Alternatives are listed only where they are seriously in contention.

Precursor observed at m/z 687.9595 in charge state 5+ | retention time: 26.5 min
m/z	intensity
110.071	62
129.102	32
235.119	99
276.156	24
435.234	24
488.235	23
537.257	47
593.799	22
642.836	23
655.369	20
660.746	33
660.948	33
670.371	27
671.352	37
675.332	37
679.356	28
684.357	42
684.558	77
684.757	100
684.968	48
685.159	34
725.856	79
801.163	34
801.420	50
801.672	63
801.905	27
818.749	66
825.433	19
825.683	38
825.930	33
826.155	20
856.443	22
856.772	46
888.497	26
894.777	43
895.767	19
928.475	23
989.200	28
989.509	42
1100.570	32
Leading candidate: HPHVLAVDLGKEREFSGITYLPRQDGSSNGR
ID confidence: 90%
Other possibilities: n/a
Intensity explained: 53% | Protein match: beta-galactosidase (Amuc_0824, B2UQC2) | Protein positions: 1165-1195 | Protein's organism: Akkermansia muciniphila | Measured neutral mass: 3434.761 Da | Order taken from the database: H1-P2, H3-A6, G10-I18, P22-R31
Annotated peaks:
110.071 → immonium H
235.119 → b2
435.234 → b8^2
537.257 → y10^2
593.799 → y11^2
655.369 → b6
675.332 → y12^2
684.357 → p-H2O^5
684.558 → p-NH3^5
684.757 → p-NH3^5 iso1
725.856 → y13^2
801.905 → y15-H2O^2
818.749 → y22^3
856.443 → y23^3
856.772 → y23^3 iso1
894.777 → y24^3
928.475 → b17-NH3^2

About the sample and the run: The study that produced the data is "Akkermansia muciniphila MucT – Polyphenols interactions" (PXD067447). Sample: Akkermansia muciniphila ATCC BAA-835. Recorded for this sample: strain: MucT (ATCC BAA-835); material: cells; medium: basal medium; treatment: vehicle control; time: 21 h. The peptides result from digestion with trypsin. Acquisition: HCD on Orbitrap Exploris 480.